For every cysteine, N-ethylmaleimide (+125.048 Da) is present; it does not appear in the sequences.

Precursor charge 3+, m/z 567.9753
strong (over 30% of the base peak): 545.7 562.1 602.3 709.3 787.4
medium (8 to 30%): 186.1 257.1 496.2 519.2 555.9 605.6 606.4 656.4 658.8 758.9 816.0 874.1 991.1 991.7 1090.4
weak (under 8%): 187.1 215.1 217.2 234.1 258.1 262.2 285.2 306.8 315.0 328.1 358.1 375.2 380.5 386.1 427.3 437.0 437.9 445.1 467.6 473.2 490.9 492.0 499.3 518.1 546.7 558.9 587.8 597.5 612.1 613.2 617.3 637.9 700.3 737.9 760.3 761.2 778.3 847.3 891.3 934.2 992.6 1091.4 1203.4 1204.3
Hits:
  AGGVTLLVGSDDTNVRK [very high, 99%]
Modified residues: none | Theoretical neutral mass: 1700.9057 Da | Bonds covered: 9 of 16 | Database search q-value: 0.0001
Peak annotations:
709.3 y13^2+
602.3 y11^2+
562.1 prec-18^3+
545.7 y10^2+
787.4 y15^2+
816.0 y16^2+
658.8 y12^2+
257.1 a4
496.2 y9^2+
186.1 b3
758.9 y14^2+
991.7 y9
1090.4 y10
992.6 y9 isotope
1091.4 y10 isotope
617.3 y5
386.1 b5

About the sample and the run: Proteins were cut into peptides with trypsin. Instrument: Orbitrap Fusion Lumos, HCD. Expect fragment mass errors of up to 0.5 m/z.